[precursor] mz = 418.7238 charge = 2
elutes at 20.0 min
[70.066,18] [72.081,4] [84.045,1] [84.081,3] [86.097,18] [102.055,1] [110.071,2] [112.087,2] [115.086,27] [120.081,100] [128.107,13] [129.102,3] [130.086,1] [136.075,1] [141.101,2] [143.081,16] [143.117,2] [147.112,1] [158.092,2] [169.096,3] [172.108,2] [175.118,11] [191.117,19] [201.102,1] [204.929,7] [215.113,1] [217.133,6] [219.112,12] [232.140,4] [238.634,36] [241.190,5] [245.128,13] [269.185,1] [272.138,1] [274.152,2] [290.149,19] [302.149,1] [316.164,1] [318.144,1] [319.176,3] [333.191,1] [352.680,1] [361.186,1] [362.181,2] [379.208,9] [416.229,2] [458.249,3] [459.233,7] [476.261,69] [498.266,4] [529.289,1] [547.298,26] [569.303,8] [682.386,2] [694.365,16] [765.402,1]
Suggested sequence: AAFAPFGR
P(correct): 0.99
Next best: -
Mods: none | Elemental formula: C40H57N11O9 | Calculated monoisotopic mass: 835.4341 Da | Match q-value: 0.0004 | Source protein: Cytotoxic granule associated RNA binding protein TIA1 (Tia1, P52912) | Location: 124-131 | Species: Mus musculus | Order not fixed by the main ion series: none
Ion assignments:
175.118	y1
232.140	y2
379.208	y3
476.261	y4
238.634	y4^2
547.298	y5
274.152	y5^2
694.365	y6
765.402	y7
143.081	b2
290.149	b3
361.186	b4
158.092	y1-NH3
215.113	y2-NH3
362.181	y3-NH3
458.249	y4-H2O
459.233	y4-NH3
272.138	b3-H2O
115.086	a2
333.191	a4
141.101	internal AP-CO
169.096	internal AP
191.117	internal AF-CO
217.133	internal PF-CO
219.112	internal AF
245.128	internal PF
302.149	internal PFG
316.164	internal FAP
70.066	immonium P
112.087	immonium R-NH3
120.081	immonium F

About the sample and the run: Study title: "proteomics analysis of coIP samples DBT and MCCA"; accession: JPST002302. The biological source of the sample is Mus musculus. Sample conditions: genotype: wild type; treatment: anti-MCCA antibody pull-down. Enzyme: trypsin. Acquired on Q Exactive with HCD.